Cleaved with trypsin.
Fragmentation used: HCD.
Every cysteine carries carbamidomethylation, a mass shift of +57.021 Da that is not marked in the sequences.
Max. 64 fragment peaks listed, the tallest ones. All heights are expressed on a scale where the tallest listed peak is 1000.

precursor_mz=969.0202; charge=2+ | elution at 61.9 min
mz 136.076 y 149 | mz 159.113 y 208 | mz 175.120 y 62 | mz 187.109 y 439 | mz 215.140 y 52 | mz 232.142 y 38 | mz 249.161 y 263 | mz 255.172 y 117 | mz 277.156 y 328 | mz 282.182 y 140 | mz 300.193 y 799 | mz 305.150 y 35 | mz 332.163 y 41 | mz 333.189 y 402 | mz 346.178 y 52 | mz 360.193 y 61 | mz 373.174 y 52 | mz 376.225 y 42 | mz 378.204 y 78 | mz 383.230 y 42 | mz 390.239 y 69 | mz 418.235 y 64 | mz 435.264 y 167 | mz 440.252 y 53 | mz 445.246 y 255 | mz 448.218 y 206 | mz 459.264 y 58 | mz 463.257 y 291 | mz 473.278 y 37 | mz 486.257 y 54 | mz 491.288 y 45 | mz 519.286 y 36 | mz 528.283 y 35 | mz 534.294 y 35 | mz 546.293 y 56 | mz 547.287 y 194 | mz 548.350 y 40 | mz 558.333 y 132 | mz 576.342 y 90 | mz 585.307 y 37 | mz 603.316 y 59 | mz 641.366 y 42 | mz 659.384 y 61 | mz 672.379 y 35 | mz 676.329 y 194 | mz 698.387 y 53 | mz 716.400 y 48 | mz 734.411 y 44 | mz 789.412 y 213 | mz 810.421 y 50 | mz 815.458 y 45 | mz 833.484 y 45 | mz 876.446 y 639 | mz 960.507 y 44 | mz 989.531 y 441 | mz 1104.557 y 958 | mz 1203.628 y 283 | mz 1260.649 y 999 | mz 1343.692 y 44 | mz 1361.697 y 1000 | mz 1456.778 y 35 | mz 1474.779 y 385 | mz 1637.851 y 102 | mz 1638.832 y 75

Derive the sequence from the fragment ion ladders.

For precursor m/z 969.0202 and charge 2+: neutral mass 1936.026 Da.

y series, read from the C-terminus, beginning at water plus a proton (19.018):
y1 175.120: +156.102 = R
y2 232.142: +57.022 = G
y3 333.189: +101.047 = T
y4 448.218: +115.029 = D
y5 547.287: +99.069 = V
y6 676.329: +129.042 = E
y7 789.412: +113.083 = L/I
y8 876.446: +87.034 = S
y9 989.531: +113.085 = L/I
y10 1104.557: +115.026 = D
y11 1203.628: +99.071 = V
y12 1260.649: +57.021 = G
y13 1361.697: +101.048 = T
y14 1474.779: +113.082 = L/I
y15 1637.851: +163.072 = Y
From: last y ion; to: whole peptide (MH+); difference: 299.18 = a gap consistent with L/I + W

b series, reading in from the N-terminus, initial value a proton (1.007):
b2 187.109: +186.102 = a gap consistent with S + V
b3 300.193: +113.084 = L/I
b4 463.257: +163.064 = Y
b5 576.342: +113.085 = L/I
b7 734.411: +158.069 = a gap consistent with A + S, or G + T
b8 833.484: +99.073 = V

Partial sequence: [186.102]LYLTGVDLSLEVDTGR. L stands for leucine or isoleucine, which have the same mass.

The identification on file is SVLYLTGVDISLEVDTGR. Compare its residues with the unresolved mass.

- SV: calculated 186.100, observed 186.102
The peptide's calculated mass is 1936.015 Da.

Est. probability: 99%
Peak annotations: {"imm. Y": 136.076, "a2": 159.113, "y1": 175.120, "b2": 187.109, "int. LT": 215.140, "y2": 232.142, "int. LY-CO": 249.161, "int. LY": 277.156, "b3-H2O": 282.182, "b3": 300.193, "y3": 333.189, "int. YLT-H2O": 360.193, "int. TGVD": 373.174, "int. VLY": 376.225, "int. YLT": 378.204, "int. LYL": 390.239, "a4": 435.264, "b4-H2O": 445.246, "y4": 448.218, "b4": 463.257, "int. LYLT": 491.288, "y5": 547.287, "a5": 548.350, "b5-H2O": 558.333, "b5": 576.342, "b6-H2O": 659.384, "y6": 676.329, "b7-H2O": 716.400, "b7": 734.411, "y7": 789.412, "y15-H2O++": 810.421, "b8": 833.484, "y8": 876.446, "p-NH3++": 960.507, "y9": 989.531, "y10": 1104.557, "y11": 1203.628, "y12": 1260.649, "y13-H2O": 1343.692, "y13": 1361.697, "y14-H2O": 1456.778, "y14": 1474.779, "y15": 1637.851}